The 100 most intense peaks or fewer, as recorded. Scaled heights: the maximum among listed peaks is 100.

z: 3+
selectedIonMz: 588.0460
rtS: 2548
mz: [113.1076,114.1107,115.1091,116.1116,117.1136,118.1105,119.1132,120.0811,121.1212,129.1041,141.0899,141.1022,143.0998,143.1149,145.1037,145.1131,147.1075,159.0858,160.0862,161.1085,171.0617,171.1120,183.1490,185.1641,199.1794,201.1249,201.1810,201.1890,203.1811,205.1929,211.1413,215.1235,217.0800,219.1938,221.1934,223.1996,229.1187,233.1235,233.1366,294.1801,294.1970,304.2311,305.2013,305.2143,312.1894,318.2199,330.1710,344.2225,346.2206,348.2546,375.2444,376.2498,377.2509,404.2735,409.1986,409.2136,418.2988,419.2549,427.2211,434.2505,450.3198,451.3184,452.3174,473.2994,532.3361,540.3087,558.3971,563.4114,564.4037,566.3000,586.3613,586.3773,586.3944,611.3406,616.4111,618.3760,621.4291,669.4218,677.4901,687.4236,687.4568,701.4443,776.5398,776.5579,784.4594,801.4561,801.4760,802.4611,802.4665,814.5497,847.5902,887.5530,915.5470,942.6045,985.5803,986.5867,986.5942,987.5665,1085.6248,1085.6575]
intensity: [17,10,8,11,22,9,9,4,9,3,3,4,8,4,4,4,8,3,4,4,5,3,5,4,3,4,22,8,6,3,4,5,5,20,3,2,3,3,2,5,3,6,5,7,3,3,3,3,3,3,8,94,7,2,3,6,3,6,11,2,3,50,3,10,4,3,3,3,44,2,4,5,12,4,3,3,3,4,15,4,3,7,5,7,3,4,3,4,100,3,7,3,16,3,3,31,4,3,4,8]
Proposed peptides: {"[iTRAQ8plex]-APITDIAVIIK[iTRAQ8plex]": "near certain, 99%"}
Formula: C68[13C]14H144N18[15N]2O21
Calculated mass: 1761.1225 Da
Bonds covered: 9 of 10
From protein: DENN domain-containing protein 4C (Dennd4c, A6H8H2)
Location: 41-51
Protein's organism: Mus musculus
Order not fixed by the main ion series: T4-D5
Fragment matches: 376.2498 = b1, 451.3184 = y1, 564.4037 = y2, 986.5867 = b7, 117.1136 = reporter, 113.1076 = reporter, 915.5470 = b6, 677.4901 = y3, 586.3944 = b3, 116.1116 = reporter, 427.2211 = internal PITD, 114.1107 = reporter, 473.2994 = b2, 118.1105 = reporter, 119.1132 = reporter, 121.1212 = reporter, 1085.6575 = b8, 115.1091 = reporter, 305.2143 = whole tag, 377.2509 = b1 iso1, 776.5579 = y4, 847.5902 = y5, 669.4218 = b4-H2O, 802.4611 = b5, 201.1249 = internal DI-CO, 611.3406 = internal PITDIA, 229.1187 = internal DI, 452.3174 = y1 iso1, 171.1120 = internal AV, 558.3971 = a3, 784.4594 = b5-H2O, 348.2546 = a1, 887.5530 = a6

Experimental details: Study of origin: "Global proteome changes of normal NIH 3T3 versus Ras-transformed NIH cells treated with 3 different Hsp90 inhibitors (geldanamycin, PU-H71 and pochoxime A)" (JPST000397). Origin (species): Mus musculus. The sample: material: cultured fibroblast cells; time: 24 h treatment; medium: DMEM with 10% fetal bovine serum; mixed in run: normal NIH-3T3 and Ras-transformed NIH-3T3 cells treated with vehicle (DMSO), geldanamycin, PU-H71 or pochoxime A. The protease used was trypsin. MS/MS acquired on TripleTOF 5600.